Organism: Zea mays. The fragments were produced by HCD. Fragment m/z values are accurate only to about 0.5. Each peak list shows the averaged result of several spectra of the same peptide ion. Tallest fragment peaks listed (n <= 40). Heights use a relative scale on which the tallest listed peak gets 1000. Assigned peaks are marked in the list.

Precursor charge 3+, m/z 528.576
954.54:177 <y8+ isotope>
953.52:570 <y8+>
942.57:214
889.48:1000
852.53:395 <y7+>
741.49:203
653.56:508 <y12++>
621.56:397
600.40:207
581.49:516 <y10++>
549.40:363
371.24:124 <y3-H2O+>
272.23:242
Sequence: MFGSHATMM(ox)ANTLR
Reliability: likely, 70%
Alternative assignments: MFGSHATM(ox)MANTLR (long shot, 20%)